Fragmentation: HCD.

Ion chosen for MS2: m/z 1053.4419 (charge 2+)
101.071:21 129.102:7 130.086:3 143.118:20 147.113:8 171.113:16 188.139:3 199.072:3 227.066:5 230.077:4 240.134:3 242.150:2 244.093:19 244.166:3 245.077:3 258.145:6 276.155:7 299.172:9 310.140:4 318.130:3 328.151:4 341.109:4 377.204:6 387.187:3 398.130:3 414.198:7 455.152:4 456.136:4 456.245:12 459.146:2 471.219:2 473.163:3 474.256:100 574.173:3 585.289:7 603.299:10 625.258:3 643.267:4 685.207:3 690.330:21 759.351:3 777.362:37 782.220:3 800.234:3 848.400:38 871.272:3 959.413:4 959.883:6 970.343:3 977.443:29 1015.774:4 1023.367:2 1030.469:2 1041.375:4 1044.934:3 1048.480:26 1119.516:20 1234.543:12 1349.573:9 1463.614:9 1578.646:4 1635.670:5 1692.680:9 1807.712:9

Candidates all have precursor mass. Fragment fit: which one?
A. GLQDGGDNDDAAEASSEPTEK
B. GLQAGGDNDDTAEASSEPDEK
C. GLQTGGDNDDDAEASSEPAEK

The answer is A. Number of matched b and y ions: 23 for A, 5 for B and 5 for C.

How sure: 99%
Annotated peaks: y4 at 474.256, y8 at 848.400, y7 at 777.362, y9 at 977.443, y10 at 1048.480, immonium Q at 101.071, y6 at 690.330, a2 at 143.118, y11 at 1119.516, internal-QD at 244.093, b2 at 171.113, y4-H2O at 456.245, y12 at 1234.543, y5 at 603.299, y13 at 1349.573, b3 at 299.172, y17 at 1692.680, y14 at 1463.614, y18 at 1807.712, y1 at 147.113, y1-H2O at 129.102, y5-H2O at 585.289, b4 at 414.198, y2 at 276.155, y3 at 377.204, y19-NH3++ at 959.883, y2-H2O at 258.145, y16 at 1635.670, y15 at 1578.646, internal-EPT-H2O at 310.140, b7 at 643.267, b11-NH3 at 1041.375, internal-EPT at 328.151, internal-DN at 230.077, b7-H2O at 625.258, y1-NH3 at 130.086, b10-NH3 at 970.343, y7-H2O at 759.351, p-NH3++ at 1044.934, y10-H2O at 1030.469, b5 at 471.219, internal-LQ at 242.150